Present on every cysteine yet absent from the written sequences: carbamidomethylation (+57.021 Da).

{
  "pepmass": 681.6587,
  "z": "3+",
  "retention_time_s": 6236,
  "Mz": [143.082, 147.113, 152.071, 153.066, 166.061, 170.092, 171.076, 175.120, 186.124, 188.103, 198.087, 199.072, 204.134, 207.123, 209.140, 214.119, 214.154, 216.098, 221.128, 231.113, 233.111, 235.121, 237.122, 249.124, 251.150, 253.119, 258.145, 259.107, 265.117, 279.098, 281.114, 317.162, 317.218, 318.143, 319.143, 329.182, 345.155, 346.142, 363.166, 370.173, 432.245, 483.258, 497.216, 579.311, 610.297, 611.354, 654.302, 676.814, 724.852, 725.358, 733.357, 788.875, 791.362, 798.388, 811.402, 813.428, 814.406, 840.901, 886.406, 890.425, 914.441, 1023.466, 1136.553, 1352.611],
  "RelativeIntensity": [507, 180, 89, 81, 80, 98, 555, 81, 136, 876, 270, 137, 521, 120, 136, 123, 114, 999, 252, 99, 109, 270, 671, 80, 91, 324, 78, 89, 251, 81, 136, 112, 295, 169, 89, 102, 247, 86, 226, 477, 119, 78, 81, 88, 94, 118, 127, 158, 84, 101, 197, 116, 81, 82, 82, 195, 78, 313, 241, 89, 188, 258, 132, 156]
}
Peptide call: NTFSQLSELHCDKLHVD - 99%
Chemical formula: C87H135N25O30S
Precursor mass error: +0.7 ppm
Intensity explained: 49%
Observed mass: 2041.954 Da
Order taken from the database: N1-T2, S4-Q5, S7-E8, C11-D12, V16-D17
Explained peaks:
y2: 233.11
y3: 370.17
y4: 483.26
y5: 611.35
y7: 886.41
y8: 1023.47
y9: 1136.55
y11: 1352.61
y11^2: 676.81
y12^2: 733.36
y14^2: 840.90
y15^2: 914.44
b2: 216.10
b3: 363.17
y12-17^2: 724.85
y13-17^2: 788.88
b2-18: 198.09
b2-17: 199.07
b3-18: 345.16
b3-17: 346.14
a2: 188.10
int(TF-28): 221.13
int(TF-18): 231.11
int(TF): 249.12
int(LH): 251.15
int(SQL): 329.18
y12-17^2 M+1: 725.36

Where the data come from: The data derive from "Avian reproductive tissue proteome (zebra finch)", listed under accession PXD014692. The origin of the sample is Taeniopygia guttata. The study characterises the germline-restricted chromosome (GRC) of the zebra finch and tests whether GRC-linked gene paralogs are translated. Testes from seven males and ovaries from two females were analysed by gel-fractionated shotgun proteomics, searching for peptides specific to GRC-linked versus autosomal paralogs. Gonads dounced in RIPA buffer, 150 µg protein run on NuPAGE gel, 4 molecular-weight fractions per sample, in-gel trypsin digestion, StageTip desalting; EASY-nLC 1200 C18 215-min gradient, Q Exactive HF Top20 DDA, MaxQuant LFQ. Sample conditions: run type: fraction series; extract: RIPA buffer protein extract, SDS-PAGE in-gel tryptic digest. Protease: trypsin. Precursors were fragmented using HCD.